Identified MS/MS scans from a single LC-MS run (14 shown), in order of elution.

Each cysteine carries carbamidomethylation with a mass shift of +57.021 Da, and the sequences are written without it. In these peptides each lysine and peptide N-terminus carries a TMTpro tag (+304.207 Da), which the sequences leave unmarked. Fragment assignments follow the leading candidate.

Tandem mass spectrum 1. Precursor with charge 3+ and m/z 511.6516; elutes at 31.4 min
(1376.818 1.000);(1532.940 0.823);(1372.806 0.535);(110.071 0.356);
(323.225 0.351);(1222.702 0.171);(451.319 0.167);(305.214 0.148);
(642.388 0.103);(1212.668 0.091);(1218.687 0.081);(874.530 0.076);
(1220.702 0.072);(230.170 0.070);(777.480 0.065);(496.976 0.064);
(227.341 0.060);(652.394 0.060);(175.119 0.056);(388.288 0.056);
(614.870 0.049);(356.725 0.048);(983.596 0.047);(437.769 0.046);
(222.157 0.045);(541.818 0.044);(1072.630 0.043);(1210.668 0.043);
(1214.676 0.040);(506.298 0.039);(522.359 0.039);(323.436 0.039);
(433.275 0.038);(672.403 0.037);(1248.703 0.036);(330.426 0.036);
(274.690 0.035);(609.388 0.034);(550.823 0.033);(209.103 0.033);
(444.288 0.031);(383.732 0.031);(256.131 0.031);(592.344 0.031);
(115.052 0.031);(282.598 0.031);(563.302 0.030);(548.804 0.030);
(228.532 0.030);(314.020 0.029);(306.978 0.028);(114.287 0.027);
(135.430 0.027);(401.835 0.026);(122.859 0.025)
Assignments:
tag ion	305.214
y6++	437.769
y1	451.319
b7++	506.298
y2	522.359
b8++	541.818
y3	609.388
b3-NH3	642.388
y5	777.480
y6	874.530
y8	1072.630
p	1532.940
Leading candidate: RPTPPASAK [90%]

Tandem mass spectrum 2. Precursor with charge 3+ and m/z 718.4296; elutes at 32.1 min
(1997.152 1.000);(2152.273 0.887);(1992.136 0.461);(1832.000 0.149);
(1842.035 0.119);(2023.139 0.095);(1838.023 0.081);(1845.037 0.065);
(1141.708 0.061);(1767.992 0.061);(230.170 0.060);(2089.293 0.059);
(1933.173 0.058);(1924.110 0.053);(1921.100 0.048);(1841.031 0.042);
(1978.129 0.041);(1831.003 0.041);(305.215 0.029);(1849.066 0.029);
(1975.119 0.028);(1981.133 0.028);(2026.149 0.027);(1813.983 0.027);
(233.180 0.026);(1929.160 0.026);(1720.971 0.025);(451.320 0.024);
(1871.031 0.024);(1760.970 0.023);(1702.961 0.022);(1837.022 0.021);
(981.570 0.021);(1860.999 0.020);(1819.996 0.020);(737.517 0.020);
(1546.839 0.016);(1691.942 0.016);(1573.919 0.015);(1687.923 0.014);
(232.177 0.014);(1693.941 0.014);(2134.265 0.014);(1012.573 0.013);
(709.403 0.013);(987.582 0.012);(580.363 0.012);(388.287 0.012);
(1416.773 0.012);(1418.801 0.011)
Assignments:
tag ion	305.215
y1	451.320
y2	580.363
y3	709.403
b1	737.517
b3	1012.573
y4	1141.708
y6	1416.773
b5	1573.919
b6	1702.961
Leading candidate: KCDKEEK [90%]

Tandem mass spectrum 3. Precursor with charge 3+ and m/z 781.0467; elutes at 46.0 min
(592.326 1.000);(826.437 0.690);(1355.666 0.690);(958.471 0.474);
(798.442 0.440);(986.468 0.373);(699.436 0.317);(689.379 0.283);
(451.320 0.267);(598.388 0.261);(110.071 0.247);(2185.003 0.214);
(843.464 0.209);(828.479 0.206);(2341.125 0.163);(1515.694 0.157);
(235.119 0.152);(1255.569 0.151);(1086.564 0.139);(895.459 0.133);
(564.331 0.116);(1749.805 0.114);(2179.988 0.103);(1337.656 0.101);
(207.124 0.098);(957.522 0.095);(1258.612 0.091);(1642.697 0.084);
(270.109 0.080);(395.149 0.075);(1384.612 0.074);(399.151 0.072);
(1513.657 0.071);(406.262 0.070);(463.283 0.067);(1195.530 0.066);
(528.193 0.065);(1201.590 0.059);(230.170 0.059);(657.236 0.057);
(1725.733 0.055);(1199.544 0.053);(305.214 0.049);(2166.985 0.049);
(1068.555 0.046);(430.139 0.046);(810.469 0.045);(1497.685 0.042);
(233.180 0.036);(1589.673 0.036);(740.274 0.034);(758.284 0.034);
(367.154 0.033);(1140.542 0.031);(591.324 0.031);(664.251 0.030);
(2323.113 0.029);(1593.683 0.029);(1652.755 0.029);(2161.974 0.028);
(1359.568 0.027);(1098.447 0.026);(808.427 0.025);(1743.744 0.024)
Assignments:
imm(H)	110.071
internal PH-CO	207.124
internal PH	235.119
internal PGD	270.109
tag ion	305.214
internal PHC	395.149
internal PGDE	399.151
b1	406.262
internal CPGD	430.139
y1	451.320
b2	463.283
internal PGDEE	528.193
a3	564.331
b3	592.326
y2	598.388
internal PGDEEE	657.236
internal PHCPGD	664.251
b4	689.379
y3	699.436
a5	798.442
b5-H2O	808.427
y4-H2O	810.469
b5	826.437
y4	828.479
y5	957.522
a6	958.471
b6	986.468
y6-H2O	1068.555
y6	1086.564
b8	1140.542
y7	1201.590
b9	1255.569
y8	1258.612
y9-H2O	1337.656
y9	1355.666
b10	1384.612
y10-H2O	1497.685
b11	1513.657
y10	1515.694
b12	1642.697
y11	1652.755
b13-H2O	1725.733
b13	1743.744
y12	1749.805
p	2341.125
Leading candidate: TGEPHCPGDEEETFK [99%]

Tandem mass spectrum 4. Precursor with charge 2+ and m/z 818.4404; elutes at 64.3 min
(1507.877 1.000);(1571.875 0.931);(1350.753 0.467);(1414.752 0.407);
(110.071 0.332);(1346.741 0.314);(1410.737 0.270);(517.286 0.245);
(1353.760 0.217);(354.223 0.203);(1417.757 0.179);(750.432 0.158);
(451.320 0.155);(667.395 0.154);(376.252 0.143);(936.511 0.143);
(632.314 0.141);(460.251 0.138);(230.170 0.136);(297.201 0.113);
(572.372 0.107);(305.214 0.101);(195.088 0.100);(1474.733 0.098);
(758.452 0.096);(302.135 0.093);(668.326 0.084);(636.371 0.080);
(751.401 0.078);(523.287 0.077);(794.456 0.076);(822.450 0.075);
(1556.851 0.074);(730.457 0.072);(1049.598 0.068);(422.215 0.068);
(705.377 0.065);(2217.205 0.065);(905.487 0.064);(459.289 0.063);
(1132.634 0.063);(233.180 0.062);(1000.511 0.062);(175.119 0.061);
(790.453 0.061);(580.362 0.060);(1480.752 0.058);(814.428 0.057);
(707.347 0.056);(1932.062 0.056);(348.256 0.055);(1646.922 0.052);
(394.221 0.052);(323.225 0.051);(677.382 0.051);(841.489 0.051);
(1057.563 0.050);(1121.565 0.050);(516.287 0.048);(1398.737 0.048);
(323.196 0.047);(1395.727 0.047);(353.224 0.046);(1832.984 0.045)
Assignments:
tag ion	305.214
a1	348.256
b1	376.252
y1	451.320
b2-CH4SO	459.289
b2	523.287
b3-CH4SO	572.372
y2	580.362
b3	636.371
y3	667.395
y4-CH4SO	750.432
b4-CH4SO	758.452
a4	794.456
y4	814.428
b4	822.450
b5-CH4SO	905.487
y5-CH4SO	936.511
y5	1000.511
y6-CH4SO	1049.598
b7-CH4SO	1121.565
Leading candidate: AM[+15.9949]LWM[+15.9949]SEK [90%]

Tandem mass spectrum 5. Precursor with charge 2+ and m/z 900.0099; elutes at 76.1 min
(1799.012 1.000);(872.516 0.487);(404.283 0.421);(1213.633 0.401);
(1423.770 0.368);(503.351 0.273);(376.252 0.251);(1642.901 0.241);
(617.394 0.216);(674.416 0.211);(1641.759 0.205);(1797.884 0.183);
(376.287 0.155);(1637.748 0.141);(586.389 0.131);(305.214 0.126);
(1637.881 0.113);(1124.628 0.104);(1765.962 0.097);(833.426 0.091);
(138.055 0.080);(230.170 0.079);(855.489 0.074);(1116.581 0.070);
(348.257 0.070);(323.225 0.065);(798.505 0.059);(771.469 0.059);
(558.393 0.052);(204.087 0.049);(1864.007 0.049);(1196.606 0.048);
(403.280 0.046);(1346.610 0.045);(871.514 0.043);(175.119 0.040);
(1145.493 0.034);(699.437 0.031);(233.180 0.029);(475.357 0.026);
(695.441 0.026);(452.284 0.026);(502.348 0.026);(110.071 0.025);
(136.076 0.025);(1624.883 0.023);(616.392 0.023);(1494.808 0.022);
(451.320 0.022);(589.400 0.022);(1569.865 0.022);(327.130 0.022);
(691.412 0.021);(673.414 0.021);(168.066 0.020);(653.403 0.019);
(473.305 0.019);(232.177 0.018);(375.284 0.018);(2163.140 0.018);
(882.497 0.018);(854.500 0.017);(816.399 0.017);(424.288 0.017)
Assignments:
y1	175.119
tag ion	305.214
a1	348.257
b1	376.252
b2	473.305
a3	558.393
b3	586.389
y7-NH3	816.399
y7	833.426
y10	1116.581
y11-NH3	1196.606
y11	1213.633
y13	1423.770
p	1799.012
Leading candidate: APLPPSVPSQFQAR [90%]

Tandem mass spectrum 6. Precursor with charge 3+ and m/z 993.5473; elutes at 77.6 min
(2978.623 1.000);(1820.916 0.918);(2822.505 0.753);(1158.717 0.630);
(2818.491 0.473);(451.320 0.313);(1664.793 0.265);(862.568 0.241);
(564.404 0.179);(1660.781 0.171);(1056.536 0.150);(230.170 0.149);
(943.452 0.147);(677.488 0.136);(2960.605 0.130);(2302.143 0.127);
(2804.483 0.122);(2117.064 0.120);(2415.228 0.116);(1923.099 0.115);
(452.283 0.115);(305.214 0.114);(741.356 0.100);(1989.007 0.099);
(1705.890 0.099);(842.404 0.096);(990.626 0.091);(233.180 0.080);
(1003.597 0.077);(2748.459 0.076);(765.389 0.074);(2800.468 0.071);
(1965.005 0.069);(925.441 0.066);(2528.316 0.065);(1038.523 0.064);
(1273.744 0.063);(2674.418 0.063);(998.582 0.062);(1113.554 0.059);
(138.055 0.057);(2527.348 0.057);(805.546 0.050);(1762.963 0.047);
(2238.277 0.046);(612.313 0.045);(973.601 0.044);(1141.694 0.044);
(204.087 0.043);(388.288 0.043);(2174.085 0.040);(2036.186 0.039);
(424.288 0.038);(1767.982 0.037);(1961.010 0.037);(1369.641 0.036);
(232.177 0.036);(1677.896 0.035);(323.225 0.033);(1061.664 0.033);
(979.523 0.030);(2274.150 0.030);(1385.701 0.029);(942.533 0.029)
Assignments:
tag ion	305.214
a1	424.288
y1	451.320
b1	452.283
y2	564.404
b2	612.313
y3	677.488
b3	741.356
internal GCKD	765.389
y4	805.546
b4	842.404
y5	862.568
b5-H2O	925.441
b5	943.452
y6-NH3	973.601
y6	990.626
b6-H2O	1038.523
b6	1056.536
y7	1061.664
b7	1113.554
y8-NH3	1141.694
y8	1158.717
y9	1273.744
a9	1677.896
b9	1705.890
b10	1820.916
y12	1923.099
a12	1961.010
b12	1989.007
y13	2036.186
b13	2117.064
b14	2174.085
y15	2238.277
a15	2274.150
b15	2302.143
b16	2415.228
y17	2527.348
b17	2528.316
p	2978.623
Leading candidate: FCETTIGCKDPAQGQLLK [99%]

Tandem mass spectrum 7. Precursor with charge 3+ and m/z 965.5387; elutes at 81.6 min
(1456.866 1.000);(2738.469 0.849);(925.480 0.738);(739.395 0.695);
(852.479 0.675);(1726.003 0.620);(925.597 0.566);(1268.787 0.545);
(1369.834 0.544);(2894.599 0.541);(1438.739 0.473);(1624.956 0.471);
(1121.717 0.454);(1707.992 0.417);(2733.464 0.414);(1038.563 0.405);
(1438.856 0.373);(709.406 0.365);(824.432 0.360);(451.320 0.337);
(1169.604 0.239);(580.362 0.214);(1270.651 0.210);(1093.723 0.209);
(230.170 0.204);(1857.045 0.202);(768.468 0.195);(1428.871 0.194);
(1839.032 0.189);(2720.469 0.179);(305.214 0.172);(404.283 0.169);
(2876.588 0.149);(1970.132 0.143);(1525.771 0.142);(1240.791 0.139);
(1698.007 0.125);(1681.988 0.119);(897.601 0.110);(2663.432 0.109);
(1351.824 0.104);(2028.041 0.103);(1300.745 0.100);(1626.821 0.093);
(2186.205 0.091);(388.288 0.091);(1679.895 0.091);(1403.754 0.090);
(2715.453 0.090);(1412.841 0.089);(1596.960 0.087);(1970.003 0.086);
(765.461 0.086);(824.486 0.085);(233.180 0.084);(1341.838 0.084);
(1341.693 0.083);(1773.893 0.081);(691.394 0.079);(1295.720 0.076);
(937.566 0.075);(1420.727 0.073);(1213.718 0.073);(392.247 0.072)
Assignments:
tag ion	305.214
b1	392.247
y1	451.320
y2	580.362
y3-H2O	691.394
y3	709.406
y4	824.432
a3	897.601
y5	925.480
b3	925.597
y6	1038.563
a5	1093.723
b5	1121.717
y7	1169.604
a6	1240.791
b6	1268.787
y8	1270.651
y9	1341.693
a7	1341.838
b7-H2O	1351.824
b7	1369.834
y10-H2O	1420.727
a8	1428.871
y10	1438.739
b8-H2O	1438.856
b8	1456.866
y11	1525.771
a10	1596.960
b10	1624.956
y12	1626.821
a11	1698.007
b11-H2O	1707.992
b11	1726.003
y13	1773.893
b12-H2O	1839.032
b12	1857.045
y15	1970.003
b13	1970.132
b15	2186.205
p	2894.599
Leading candidate: STKPVFTSPATMLTDEEK [99%]

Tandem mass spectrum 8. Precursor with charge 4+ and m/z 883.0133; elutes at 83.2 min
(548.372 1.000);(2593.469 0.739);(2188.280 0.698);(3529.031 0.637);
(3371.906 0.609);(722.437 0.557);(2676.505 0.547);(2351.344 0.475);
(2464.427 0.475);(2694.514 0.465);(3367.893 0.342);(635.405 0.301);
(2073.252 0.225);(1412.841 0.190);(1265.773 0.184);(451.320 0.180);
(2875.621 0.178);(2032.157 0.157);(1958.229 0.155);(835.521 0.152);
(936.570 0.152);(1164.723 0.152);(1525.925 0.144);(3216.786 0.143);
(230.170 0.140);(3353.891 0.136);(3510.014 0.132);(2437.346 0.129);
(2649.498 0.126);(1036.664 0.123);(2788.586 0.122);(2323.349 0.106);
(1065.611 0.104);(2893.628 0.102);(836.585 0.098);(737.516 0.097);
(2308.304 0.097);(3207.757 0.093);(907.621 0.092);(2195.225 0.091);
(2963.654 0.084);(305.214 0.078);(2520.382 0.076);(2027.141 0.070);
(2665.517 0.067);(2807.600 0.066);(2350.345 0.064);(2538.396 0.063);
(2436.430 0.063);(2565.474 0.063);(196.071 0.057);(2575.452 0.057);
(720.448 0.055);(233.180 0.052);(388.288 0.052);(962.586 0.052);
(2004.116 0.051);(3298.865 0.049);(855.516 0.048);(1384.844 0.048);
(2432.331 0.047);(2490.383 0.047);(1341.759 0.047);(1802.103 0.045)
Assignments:
tag ion	305.214
y1	451.320
y2	548.372
y3	635.405
y4	722.437
b1	737.516
y5	835.521
b2	836.585
b3	907.621
y6	936.570
b4	1036.664
y7	1065.611
b5	1164.723
b6	1265.773
y9	1341.759
a7	1384.844
b7	1412.841
b8	1525.925
b9	1958.229
y12	2004.116
b10	2073.252
b11	2188.280
a12	2323.349
b12	2351.344
a13	2436.430
b13	2464.427
a14	2565.474
b14-H2O	2575.452
b14	2593.469
b15-H2O	2676.505
b15	2694.514
b16	2807.600
b18-H2O	2963.654
p	3529.031
Leading candidate: KVAEQTFIKDDYLETLSSPK [99%]

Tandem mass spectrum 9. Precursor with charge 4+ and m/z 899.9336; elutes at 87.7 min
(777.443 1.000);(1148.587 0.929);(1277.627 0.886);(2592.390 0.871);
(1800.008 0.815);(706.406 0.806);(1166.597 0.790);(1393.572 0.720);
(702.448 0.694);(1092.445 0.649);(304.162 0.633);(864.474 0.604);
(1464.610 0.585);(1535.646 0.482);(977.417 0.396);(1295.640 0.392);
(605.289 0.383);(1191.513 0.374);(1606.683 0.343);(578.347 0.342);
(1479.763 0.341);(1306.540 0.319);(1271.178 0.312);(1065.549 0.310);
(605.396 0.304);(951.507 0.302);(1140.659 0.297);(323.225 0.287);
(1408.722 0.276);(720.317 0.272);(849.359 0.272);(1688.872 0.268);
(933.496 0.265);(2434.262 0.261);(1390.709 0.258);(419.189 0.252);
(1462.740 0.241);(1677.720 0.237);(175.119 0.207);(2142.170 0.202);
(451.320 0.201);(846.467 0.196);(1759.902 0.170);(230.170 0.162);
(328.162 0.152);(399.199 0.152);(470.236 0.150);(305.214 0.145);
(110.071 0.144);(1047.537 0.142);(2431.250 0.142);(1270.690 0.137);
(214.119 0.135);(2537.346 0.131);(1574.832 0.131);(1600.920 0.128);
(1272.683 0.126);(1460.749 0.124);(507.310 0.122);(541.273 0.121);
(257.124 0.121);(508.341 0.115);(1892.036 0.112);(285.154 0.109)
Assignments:
y1	175.119
internal AAA	214.119
internal GGAA	257.124
internal AAAA	285.154
y2	304.162
tag ion	305.214
y3	419.189
b2	507.310
b3	578.347
y5	605.289
b4	706.406
y6	720.317
b5	777.443
b6-H2O	846.467
y7	849.359
b6	864.474
b7-H2O	933.496
b7	951.507
y8	977.417
b8-H2O	1047.537
b8	1065.549
y9	1092.445
b9-H2O	1148.587
b9	1166.597
y10	1191.513
b10-H2O	1277.627
b10	1295.640
y11	1306.540
b11-H2O	1390.709
y12	1393.572
b11	1408.722
b12-NH3	1462.740
y13	1464.610
b12	1479.763
y14	1535.646
b13-H2O	1574.832
y15	1606.683
y16	1677.720
b15-H2O	1688.872
b16-H2O	1759.902
Leading candidate: TTAQASSNTELALGGAAAAAAASDVDQEDSVDER [99%]

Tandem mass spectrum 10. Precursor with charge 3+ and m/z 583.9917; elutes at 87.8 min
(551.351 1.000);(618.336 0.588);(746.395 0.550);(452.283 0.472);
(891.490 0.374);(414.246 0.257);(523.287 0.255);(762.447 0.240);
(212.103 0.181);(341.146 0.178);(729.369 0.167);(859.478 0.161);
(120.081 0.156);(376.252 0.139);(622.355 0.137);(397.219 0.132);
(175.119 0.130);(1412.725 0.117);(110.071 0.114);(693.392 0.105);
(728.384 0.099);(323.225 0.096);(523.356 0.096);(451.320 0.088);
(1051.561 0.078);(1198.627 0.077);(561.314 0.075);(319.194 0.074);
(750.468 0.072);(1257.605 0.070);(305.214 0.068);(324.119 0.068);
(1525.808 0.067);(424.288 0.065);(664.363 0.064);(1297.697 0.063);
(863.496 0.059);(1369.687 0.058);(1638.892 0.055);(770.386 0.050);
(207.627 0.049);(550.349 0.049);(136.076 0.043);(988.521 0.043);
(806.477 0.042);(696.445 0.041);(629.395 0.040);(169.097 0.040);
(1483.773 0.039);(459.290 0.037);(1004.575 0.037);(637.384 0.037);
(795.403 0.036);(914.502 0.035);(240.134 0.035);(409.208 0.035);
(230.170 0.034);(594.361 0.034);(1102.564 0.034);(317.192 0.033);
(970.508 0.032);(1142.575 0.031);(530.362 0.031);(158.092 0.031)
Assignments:
imm(F)	120.081
y1-NH3	158.092
internal PA	169.097
y1	175.119
y4++	207.627
internal PN	212.103
internal PAA	240.134
tag ion	305.214
y3	317.192
internal PNE	341.146
y4-NH3	397.219
y4	414.246
a1	424.288
b1	452.283
a2	523.356
b2	551.351
y5	561.314
y6	618.336
y7-NH3	729.369
y7	746.395
b4	762.447
y8	859.478
a5	863.496
b5	891.490
y9-H2O	970.508
y9	988.521
b6	1004.575
y10	1102.564
Leading candidate: FVPNELQGFPAAR [99%]

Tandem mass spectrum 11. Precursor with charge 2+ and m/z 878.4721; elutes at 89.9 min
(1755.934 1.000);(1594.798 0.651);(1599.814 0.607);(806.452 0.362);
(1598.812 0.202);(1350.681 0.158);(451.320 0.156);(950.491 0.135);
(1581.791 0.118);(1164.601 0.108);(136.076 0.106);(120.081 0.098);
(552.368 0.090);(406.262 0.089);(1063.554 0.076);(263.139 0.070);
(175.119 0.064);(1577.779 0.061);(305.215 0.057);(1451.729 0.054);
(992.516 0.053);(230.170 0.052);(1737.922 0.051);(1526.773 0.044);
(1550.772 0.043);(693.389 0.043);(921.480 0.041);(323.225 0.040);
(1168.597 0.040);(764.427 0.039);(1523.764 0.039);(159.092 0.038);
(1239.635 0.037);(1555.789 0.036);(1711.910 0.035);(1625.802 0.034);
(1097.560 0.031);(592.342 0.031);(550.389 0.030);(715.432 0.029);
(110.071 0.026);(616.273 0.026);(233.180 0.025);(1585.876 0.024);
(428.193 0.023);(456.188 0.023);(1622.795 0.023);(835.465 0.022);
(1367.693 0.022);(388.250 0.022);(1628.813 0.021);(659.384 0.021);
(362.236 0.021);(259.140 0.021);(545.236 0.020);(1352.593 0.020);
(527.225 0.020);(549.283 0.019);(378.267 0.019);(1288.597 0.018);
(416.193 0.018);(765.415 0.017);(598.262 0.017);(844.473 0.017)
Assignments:
imm(F)	120.081
imm(W)	159.092
y1	175.119
y2-NH3	259.140
tag ion	305.215
a1	378.267
b1	406.262
b2	592.342
y6	659.384
b3	693.389
b4	764.427
y7	806.452
b5	835.465
y8	921.480
b6	950.491
y9	992.516
y10	1063.554
b7	1097.560
y11	1164.601
b8	1168.597
b9	1239.635
y12	1350.681
b10	1367.693
p	1755.934
Leading candidate: TWTAADFAAQITR [99%]

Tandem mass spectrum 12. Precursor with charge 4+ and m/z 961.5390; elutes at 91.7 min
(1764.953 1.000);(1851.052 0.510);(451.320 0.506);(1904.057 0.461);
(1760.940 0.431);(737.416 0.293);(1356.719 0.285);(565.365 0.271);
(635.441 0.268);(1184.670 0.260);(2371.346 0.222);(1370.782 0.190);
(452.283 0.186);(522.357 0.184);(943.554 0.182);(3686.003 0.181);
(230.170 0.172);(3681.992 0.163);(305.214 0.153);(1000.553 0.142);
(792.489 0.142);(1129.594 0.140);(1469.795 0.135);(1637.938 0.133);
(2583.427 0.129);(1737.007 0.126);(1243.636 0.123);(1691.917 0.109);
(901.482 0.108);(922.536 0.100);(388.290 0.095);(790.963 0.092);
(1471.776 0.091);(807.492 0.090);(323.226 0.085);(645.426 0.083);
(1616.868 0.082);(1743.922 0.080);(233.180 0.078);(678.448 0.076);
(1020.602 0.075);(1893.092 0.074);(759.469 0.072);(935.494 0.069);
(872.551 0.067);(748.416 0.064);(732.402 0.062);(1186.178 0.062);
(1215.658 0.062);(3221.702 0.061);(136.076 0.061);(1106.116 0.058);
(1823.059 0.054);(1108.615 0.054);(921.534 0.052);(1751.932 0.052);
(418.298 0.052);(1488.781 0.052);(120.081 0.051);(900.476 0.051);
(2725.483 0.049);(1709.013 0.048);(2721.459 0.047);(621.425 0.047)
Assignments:
imm(Y)	136.076
tag ion	305.214
y1	451.320
y2	522.357
y3	621.425
b3	645.426
b4	759.469
b5	872.551
y8-NH3	1215.658
Leading candidate: QLVNICINPDPEKRPDIAYVYDVAK [90%]

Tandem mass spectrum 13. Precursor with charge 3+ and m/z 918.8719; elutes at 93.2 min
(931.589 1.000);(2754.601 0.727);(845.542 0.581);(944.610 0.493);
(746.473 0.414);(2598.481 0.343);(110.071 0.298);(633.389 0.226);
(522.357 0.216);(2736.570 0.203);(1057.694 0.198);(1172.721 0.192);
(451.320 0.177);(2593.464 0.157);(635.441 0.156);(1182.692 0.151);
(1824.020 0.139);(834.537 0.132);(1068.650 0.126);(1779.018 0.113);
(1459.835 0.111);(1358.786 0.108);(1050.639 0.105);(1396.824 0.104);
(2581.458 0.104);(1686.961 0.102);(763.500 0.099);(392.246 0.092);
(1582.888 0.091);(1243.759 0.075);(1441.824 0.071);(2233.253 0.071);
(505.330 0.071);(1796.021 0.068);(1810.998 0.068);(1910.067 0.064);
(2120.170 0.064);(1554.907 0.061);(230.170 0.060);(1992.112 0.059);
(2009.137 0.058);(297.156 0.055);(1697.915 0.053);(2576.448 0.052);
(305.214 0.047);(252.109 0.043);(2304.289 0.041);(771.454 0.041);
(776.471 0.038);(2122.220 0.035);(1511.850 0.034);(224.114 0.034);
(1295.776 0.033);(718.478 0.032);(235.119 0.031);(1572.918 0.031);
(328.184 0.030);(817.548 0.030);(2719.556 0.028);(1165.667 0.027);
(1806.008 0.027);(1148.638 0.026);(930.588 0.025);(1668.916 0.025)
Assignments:
imm(H)	110.071
internal NH-CO	224.114
internal HP	235.119
internal NH	252.109
internal PAQ	297.156
tag ion	305.214
internal VLD	328.184
b1	392.246
y1	451.320
b2	505.330
y2	522.357
b3	633.389
y3	635.441
a4	718.478
b4	746.473
y4	763.500
a5	817.548
y5	834.537
b5	845.542
y6	931.589
b6	944.610
b7	1057.694
y7	1068.650
y8-NH3	1165.667
b8	1172.721
y8	1182.692
b9	1243.759
y9	1295.776
b10	1358.786
y10	1396.824
b11-H2O	1441.824
b11	1459.835
y11	1511.850
b12-H2O	1554.907
b12	1572.918
y12	1582.888
b13	1686.961
y13	1697.915
a14	1796.021
b14-H2O	1806.008
y14	1810.998
b14	1824.020
y15	1910.067
b16	1992.112
y16	2009.137
b17	2120.170
y17	2122.220
b18	2233.253
b19	2304.289
p	2754.601
Leading candidate: SLQLVVLDADTINHPAQLAK [99%]

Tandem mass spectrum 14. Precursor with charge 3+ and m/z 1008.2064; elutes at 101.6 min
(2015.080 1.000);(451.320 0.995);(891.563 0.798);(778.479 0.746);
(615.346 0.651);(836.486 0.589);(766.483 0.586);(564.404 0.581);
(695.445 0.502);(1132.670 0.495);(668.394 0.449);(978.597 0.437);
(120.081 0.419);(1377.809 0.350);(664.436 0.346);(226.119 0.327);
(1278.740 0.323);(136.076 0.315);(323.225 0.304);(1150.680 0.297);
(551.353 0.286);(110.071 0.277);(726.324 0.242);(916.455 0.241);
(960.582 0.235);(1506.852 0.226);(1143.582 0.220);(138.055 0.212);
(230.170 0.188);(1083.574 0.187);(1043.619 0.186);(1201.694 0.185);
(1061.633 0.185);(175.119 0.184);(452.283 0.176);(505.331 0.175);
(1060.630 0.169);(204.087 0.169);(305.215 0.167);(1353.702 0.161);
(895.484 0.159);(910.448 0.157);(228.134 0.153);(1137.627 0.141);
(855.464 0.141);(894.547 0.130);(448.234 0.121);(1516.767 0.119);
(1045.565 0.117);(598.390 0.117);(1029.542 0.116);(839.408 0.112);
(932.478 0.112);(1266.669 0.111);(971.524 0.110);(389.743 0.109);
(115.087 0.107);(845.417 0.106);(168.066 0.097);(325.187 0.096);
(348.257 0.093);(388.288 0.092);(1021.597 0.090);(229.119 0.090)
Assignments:
imm(F)	120.081
imm(Y)	136.076
internal LN	228.134
internal VE	229.119
tag ion	305.215
y1	451.320
b1	452.283
b2	551.353
y2	564.404
b3	664.436
y3	695.445
y4	766.483
b4	778.479
b5	891.563
y5	894.547
b6-H2O	960.582
b6	978.597
b7-H2O	1061.633
b8-H2O	1132.670
y7	1137.627
b8	1150.680
y8	1266.669
b9	1278.740
y9	1353.702
b10	1377.809
b11	1506.852
y10	1516.767
Leading candidate: FVLNLSTAQVEYSEDQQAMLK [99%]

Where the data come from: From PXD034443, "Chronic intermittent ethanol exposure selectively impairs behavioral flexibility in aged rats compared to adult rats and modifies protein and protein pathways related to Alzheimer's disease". Sample: Rattus norvegicus. Experimental condition: material: hippocampus; time: young adult (8 weeks old at start); tmt mix: ethanol gavage and water gavage rats; fraction: 9. Digestion enzyme: trypsin. Instrument of acquisition: Q Exactive HF.